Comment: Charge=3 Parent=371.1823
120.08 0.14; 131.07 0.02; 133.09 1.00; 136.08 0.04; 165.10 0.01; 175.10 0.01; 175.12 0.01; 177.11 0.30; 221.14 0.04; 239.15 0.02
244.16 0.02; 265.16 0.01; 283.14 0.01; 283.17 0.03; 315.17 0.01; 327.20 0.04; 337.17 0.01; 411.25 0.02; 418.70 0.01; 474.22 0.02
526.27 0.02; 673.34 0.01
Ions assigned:
120.08 → immonium F
136.08 → immonium Y
474.22 → y7-17(2+)
526.27 → y4
411.25 → y3
673.34 → y5
175.12 → y1
337.17 → y5(2+)
418.70 → y6(2+)
Top hit: FQYFDHVR - 99%
Calculated monoisotopic mass: 1110.5247 Da | Bond coverage: 5 of 7 | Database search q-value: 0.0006 | Source protein: Ig-like domain-containing protein (C35E7.5, O61771) | Species: Caenorhabditis elegans | Precursor neutral mass: 1110.525 Da | Order taken from the database: F1-Q2, H6-V7

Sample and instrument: The sample was obtained from Caenorhabditis elegans. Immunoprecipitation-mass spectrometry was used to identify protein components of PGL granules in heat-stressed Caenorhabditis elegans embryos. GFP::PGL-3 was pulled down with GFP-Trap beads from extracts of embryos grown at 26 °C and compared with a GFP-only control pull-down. Conditions of this sample: material: embryos; treatment: heat stress (26 °C); extract: GFP-Trap immunoprecipitation. The protease here was trypsin. These are HCD spectra acquired on Orbitrap Exploris 480.